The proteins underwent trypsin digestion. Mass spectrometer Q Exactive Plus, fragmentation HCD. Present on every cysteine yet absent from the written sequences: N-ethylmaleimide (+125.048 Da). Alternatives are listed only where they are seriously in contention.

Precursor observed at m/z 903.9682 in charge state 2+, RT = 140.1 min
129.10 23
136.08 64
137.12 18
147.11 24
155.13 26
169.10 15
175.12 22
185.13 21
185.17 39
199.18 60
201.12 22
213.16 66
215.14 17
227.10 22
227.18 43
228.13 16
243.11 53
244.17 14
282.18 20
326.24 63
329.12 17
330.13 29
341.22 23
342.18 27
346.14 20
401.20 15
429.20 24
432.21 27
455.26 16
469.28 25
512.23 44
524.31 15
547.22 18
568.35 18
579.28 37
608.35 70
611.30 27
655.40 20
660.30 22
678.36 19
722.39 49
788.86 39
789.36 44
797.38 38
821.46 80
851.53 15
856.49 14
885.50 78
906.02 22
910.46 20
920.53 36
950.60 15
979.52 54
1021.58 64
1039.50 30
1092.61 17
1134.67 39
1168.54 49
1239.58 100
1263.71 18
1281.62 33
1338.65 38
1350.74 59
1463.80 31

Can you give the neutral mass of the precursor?
First m/z − 1.00728, then × 2: 1805.922 Da.

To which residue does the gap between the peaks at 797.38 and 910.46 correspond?
The spacing of 113.08 matches leucine or isoleucine (L/I), whose residue mass is 113.08.

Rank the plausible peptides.
LINQVAEEIWVCEK[+8.0142] (confidence 99%)

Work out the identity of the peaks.
137.12 -> y(1)-H2O+, 155.13 -> y(1)+, 199.18 -> a(2)+, 227.18 -> b(2)+, 330.13 -> AEE internal, 341.22 -> b(3)+, 342.18 -> NQV internal, 429.20 -> VAEE internal, 455.26 -> INQV internal, 469.28 -> b(4)+, 512.23 -> y(3)+, 568.35 -> b(5)+, 611.30 -> y(4)+, 797.38 -> y(5)+, 910.46 -> y(6)+, 1039.50 -> y(7)+, 1168.54 -> y(8)+, 1239.58 -> y(9)+, 1338.65 -> y(10)+